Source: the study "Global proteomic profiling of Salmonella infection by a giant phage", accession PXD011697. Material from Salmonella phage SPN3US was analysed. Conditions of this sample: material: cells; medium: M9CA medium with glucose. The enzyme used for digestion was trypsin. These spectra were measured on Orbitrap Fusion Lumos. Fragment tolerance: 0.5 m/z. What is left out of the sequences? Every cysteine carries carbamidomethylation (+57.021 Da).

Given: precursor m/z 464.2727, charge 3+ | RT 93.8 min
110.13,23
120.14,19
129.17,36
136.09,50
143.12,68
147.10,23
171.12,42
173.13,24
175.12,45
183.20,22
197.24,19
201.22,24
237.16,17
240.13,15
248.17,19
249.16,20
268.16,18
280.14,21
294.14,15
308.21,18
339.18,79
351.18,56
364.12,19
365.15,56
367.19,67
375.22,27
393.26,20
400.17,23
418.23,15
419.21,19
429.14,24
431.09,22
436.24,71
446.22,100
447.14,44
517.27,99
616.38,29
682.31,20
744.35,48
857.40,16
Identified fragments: 175.12 [y1] | 375.22 [y3] | 446.22 [y4] | 517.27 [y5] | 616.38 [y6] | 744.35 [y8] | 857.40 [y9] | 171.12 [b2] | 240.13 [b3-18] | 143.12 [a2] | 136.09 [imm Y]
Candidate: AVSLYLGAVAATVR (99%)
Calculated mass: 1389.7980 Da
Share of listed intensity explained: 39%
Bonds covered: 8 of 13
Measured neutral mass: 1389.796 Da
Order not fixed by the main ion series: A1-V2, S3-Y5, G7-A8, T12-V13